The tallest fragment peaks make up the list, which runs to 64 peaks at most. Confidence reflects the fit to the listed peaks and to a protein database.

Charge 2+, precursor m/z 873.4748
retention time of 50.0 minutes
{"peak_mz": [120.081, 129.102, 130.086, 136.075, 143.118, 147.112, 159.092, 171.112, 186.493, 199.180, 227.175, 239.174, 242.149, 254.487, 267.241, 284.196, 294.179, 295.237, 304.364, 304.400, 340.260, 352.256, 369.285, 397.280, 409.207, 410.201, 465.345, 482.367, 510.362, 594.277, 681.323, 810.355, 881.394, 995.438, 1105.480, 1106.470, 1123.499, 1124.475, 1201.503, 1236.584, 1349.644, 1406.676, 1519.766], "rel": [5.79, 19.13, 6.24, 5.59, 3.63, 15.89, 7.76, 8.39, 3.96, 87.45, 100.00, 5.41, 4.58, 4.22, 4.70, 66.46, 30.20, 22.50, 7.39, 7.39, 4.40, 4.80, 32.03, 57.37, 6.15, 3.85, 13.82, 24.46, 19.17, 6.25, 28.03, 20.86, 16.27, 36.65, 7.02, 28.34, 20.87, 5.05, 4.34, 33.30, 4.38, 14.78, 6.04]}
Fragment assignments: 147.112 y1; 294.179 y2; 409.207 y3; 594.277 y5; 681.323 y6; 810.355 y7; 881.394 y8; 995.438 y9; 1123.499 y10; 1236.584 y11; 1349.644 y12; 1406.676 y13; 1519.766 y14; 227.175 b2; 340.260 b3; 397.280 b4; 510.362 b5; 129.102 y1-H2O; 130.086 y1-NH3; 1105.480 y10-H2O; 1106.470 y10-NH3; 199.180 a2; 369.285 a4; 482.367 a5; 143.118 LG-CO internal; 171.112 LG internal; 242.149 LQ internal; 284.196 LLG internal; 120.081 imm. F
Sequence: ILLGLLQNAESNADFK - 99%
Mods: none; Precursor mass error: -0.5 ppm; Neutral mass: 1744.935 Da; Order not shown by the fragments: N12-A13

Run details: The analysed material came from Prorocentrum donghaiense. Recorded for this sample: material: cells (field phytoplankton); setting: coastal sea, dinoflagellate bloom area; extract: tryptic peptides, high-pH reversed-phase fraction. The digestion used trypsin. Peptides were fragmented with HCD and the spectra were recorded on Q Exactive HF.